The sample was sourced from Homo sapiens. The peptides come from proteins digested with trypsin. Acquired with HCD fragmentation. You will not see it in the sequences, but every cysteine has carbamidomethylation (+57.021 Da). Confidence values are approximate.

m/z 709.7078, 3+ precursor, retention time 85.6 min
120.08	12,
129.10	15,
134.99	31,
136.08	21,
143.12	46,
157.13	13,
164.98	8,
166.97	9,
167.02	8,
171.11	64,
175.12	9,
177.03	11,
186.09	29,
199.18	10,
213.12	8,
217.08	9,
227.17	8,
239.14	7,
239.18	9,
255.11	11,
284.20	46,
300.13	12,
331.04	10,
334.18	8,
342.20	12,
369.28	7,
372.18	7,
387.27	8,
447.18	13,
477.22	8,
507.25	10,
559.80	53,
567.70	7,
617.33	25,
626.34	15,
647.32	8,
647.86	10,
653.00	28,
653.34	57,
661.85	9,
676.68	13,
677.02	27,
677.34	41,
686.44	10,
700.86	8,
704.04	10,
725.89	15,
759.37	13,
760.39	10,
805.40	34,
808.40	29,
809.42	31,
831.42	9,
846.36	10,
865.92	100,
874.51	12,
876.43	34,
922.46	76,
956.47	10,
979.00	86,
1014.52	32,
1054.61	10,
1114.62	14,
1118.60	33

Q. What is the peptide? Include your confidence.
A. VALLDVFREAHAQSIGMNR [99%]

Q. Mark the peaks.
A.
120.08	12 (imm. F),
129.10	15 (none),
134.99	31 (none),
136.08	21 (none),
143.12	46 (a(2)),
157.13	13 (none),
164.98	8 (none),
166.97	9 (none),
167.02	8 (none),
171.11	64 (b(2)),
175.12	9 (y(1)),
177.03	11 (none),
186.09	29 (none),
199.18	10 (int(LL-CO)),
213.12	8 (none),
217.08	9 (none),
227.17	8 (int(LL)),
239.14	7 (none),
239.18	9 (none),
255.11	11 (none),
284.20	46 (b(3)),
300.13	12 (none),
331.04	10 (none),
334.18	8 (none),
342.20	12 (int(LLD)),
369.28	7 (none),
372.18	7 (none),
387.27	8 (none),
447.18	13 (none),
477.22	8 (y(4)),
507.25	10 (y(9)++),
559.80	53 (none),
567.70	7 (none),
617.33	25 (none),
626.34	15 (b(11)++),
647.32	8 (none),
647.86	10 (none),
653.00	28 (y(17)+++),
653.34	57 (b(12)-NH3++),
661.85	9 (none),
676.68	13 (y(18)+++),
677.02	27 (none),
677.34	41 (y(6)),
686.44	10 (none),
700.86	8 (none),
704.04	10 (none),
725.89	15 (b(13)++),
759.37	13 (none),
760.39	10 (none),
805.40	34 (y(7)),
808.40	29 (y(14)++),
809.42	31 (none),
831.42	9 (none),
846.36	10 (none),
865.92	100 (y(15)++),
874.51	12 (none),
876.43	34 (y(8)),
922.46	76 (y(16)++),
956.47	10 (none),
979.00	86 (y(17)++),
1014.52	32 (y(18)++),
1054.61	10 (none),
1114.62	14 (b(10)),
1118.60	33 (none)